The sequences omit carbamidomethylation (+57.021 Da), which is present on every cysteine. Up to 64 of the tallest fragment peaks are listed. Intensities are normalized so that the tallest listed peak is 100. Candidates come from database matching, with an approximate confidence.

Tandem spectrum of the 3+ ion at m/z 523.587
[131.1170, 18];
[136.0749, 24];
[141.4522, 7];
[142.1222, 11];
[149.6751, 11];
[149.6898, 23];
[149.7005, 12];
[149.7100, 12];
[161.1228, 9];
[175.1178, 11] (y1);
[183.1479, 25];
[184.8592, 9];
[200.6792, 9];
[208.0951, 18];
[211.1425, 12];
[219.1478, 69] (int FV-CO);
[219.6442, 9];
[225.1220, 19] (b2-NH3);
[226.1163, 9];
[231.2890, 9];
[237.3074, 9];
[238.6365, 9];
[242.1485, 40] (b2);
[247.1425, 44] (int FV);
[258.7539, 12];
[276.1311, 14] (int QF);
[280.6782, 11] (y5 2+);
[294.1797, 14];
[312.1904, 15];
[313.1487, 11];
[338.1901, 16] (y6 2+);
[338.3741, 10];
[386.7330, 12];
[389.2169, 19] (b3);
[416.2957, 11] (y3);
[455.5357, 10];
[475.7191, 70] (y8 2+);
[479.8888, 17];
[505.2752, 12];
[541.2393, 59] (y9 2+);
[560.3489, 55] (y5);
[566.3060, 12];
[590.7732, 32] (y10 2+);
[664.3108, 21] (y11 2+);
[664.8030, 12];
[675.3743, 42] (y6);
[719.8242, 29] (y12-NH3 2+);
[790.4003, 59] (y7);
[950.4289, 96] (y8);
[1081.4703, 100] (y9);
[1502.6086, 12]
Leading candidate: IQFVMCDDGSLKR
Estimated confidence: 0.80
Runners-up: IQFVMCDDGSIKR, 0.15
These differ only by I and L, which have the same mass.
Observed mass: 1567.739 Da

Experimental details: Peptides were produced with trypsin as the protease. How were the spectra acquired? On Orbitrap Fusion Lumos, using HCD.